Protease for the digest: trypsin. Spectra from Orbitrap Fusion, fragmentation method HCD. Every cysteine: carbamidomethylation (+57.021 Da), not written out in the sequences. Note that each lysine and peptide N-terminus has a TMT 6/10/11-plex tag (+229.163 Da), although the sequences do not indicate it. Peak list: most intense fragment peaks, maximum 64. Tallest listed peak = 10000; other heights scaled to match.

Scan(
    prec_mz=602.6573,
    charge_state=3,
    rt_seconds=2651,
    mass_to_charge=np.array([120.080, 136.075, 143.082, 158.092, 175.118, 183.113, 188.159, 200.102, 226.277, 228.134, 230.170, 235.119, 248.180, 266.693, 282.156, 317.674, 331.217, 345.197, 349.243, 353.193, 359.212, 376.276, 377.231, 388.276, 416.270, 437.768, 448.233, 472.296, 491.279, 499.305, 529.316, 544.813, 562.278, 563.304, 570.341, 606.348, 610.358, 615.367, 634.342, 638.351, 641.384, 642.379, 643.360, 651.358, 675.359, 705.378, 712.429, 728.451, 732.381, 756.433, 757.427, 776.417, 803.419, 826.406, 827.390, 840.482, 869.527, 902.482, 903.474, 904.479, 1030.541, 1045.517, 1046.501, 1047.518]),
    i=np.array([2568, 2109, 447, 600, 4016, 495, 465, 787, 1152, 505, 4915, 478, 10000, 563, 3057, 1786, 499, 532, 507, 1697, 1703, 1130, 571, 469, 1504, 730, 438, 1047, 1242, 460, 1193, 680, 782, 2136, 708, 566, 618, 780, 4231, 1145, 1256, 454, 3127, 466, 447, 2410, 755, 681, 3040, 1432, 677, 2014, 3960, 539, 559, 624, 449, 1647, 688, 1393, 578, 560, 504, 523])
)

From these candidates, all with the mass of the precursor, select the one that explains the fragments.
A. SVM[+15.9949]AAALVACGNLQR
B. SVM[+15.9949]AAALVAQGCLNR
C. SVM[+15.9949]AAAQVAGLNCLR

C. A count of matched b and y ions gives 7 for A, 8 for B and 14 for C.

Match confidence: confident
Identified fragments: y1 (175.118), y3 (448.233), y4 (562.278), y5 (675.359), y6 (732.381), y7 (803.419), y8 (902.482), y9 (1030.541), b2 (416.270), b3 (563.304), b4 (634.342), b5 (705.378), b6 (776.417), b7 (904.479), y1-NH3 (158.092), b3-CH4SO (499.305), b4-CH4SO (570.341), b5-CH4SO (641.384), b7-CH4SO (840.482), a2 (388.276), a4 (606.348), internal VAG (228.134), cleaved tag (230.170)